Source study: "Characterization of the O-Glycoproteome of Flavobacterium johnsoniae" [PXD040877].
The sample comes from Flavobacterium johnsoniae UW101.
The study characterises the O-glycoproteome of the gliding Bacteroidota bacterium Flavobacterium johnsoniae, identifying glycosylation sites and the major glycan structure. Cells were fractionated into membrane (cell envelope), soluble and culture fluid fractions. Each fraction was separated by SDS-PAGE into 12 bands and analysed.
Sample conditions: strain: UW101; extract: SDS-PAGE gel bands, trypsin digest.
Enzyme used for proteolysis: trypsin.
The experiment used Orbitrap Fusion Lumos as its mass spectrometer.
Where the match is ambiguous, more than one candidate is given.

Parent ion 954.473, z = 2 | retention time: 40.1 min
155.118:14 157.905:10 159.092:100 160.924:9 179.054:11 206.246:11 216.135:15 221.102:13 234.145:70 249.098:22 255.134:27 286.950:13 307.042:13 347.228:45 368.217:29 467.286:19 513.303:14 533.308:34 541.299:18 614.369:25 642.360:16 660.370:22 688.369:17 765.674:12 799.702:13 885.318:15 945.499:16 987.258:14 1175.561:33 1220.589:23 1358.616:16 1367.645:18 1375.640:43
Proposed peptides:
- (+26)-KGESIFTGVDDAEWLSK - 80%
Assignments: b1 at 155.118, immonium W at 159.092, y2-H2O at 216.135, y2 at 234.145, y3 at 347.228, a5 at 513.303, y4 at 533.308, b5 at 541.299, a6 at 660.370, b6 at 688.369, b9 at 945.499, b11 at 1175.561, y11 at 1220.589, b13-NH3 at 1358.616, y12 at 1367.645, b13 at 1375.640